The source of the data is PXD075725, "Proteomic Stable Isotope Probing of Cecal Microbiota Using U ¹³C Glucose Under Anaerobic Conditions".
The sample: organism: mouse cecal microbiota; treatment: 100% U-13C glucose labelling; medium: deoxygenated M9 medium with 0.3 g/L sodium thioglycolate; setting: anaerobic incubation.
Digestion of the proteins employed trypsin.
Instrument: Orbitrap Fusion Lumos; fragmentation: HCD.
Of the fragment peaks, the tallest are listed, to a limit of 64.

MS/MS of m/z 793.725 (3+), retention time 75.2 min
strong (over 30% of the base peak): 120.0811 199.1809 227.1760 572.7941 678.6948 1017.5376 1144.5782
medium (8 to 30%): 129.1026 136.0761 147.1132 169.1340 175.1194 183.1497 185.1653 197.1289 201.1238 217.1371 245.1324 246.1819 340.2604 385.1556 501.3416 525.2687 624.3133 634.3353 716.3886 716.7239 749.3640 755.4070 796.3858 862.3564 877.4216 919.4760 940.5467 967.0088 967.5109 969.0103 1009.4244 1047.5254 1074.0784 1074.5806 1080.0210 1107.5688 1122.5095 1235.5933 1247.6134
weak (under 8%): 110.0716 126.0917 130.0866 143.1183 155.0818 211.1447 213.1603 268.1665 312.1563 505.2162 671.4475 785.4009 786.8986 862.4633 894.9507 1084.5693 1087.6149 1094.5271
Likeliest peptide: KNEMMNNFLLPGLQDLC[Carbamidomethyl]VSR
Confidence: fairly high, 90%
Formula: C101H167N29O31S3
Intensity explained: 25%
Cleavages seen: 9 of 19
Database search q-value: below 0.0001
Neutral mass: 2378.153 Da
Fragment annotation:
y(10) 1144.5782
y(10)^2 572.7941
imm. F 120.0811
b(10) 1235.5933
b(9) 1122.5095
y(7) 877.4216
b(8) 1009.4244
y(6) 749.3640
y(1) 175.1194
y(5) 634.3353
b(7) 862.3564
y(9) 1047.5254
b(8)^2 505.2162
b(19)-17^2 1094.5271
LPG internal 268.1665